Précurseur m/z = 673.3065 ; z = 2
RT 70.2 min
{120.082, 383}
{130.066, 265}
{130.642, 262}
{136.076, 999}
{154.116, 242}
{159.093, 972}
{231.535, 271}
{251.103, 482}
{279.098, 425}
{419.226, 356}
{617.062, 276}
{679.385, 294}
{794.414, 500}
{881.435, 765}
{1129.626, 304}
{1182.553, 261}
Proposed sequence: YDWSDFINSAK
Probability: 0.99
Modified residues: none
Formula: C62H84N14O20
Mass error: -0.1 ppm
Bonds covered: 6 of 10
Protein: rhamnogalacturonan endolyase (AO090138000119, Q2U1S1)
Protein positions: 184-194
Precursor neutral mass: 1344.598 Da
Order not fixed by the main ion series: F6-I7, N8-K11
Peak identities: imm(F) = 120.082, imm(Y) = 136.076, imm(W) = 159.093, a2 = 251.103, b2 = 279.098, y4 = 419.226, y6 = 679.385, y7 = 794.414, y8 = 881.435, y10 = 1182.553

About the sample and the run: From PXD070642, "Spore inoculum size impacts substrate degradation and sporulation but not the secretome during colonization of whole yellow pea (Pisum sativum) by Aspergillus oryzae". The study's record names Lathyrus oleraceus and Aspergillus oryzae RIB40. Aqueous extracts of colonized peas; SDC lysis, TCEP/CAA reduction-alkylation, Lys-C/trypsin digestion, C18 cleanup; nanoLC C18 85 min gradient, Orbitrap Exploris 480 DDA HCD, technical triplicates. Recorded for this sample: material: aqueous extract of colonized pea; time: 7 days; medium: whole yellow pea (solid-state fermentation). Enzyme used for proteolysis: trypsin. The instrument used was Orbitrap Exploris 480.